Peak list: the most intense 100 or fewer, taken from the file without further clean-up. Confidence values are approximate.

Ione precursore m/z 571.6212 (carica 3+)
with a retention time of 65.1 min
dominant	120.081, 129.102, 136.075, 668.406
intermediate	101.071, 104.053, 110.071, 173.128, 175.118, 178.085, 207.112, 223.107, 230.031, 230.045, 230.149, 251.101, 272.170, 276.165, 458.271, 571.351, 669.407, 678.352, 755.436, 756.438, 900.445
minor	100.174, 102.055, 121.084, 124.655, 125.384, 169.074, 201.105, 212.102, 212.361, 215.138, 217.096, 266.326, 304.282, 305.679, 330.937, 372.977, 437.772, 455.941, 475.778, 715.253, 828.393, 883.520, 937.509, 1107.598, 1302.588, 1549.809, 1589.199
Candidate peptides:
* YSFSEDTKSPLSVPR [0.99]
Chemical formula: C76H117N19O26; Calculated mass: 1711.8417 Da; Intensity explained: 50%; Bond coverage: 6 of 14; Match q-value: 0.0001; Protein: Sorbin and SH3 domain-containing protein 1 (SORBS1, Q9BX66); Order not shown by the fragments: Y1-S2, F3-K8, P10-L11, S12-V13
Explained peaks:
- immonium Y, 136.075
- immonium F, 120.081
- y6, 668.406
- y7, 755.436
- a2, 223.107
- y1, 175.118
- y4, 458.271
- y7 isotope, 756.438
- b2, 251.101
- y6 isotope, 669.407
- y2, 272.170
- internal TK, 230.149
- immonium E, 102.055
- immonium F isotope, 121.084

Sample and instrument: Sample organism: Homo sapiens. Recorded for this sample: strain: HEK293T; material: cells, streptavidin pull-down of biotinylated proteins; treatment: biotin; dose: 500 µM biotin; time: 0.5 h biotin labelling; medium: DMEM with 10% fetal bovine serum. Protease: trypsin. Setup: LTQ Orbitrap Velos, HCD.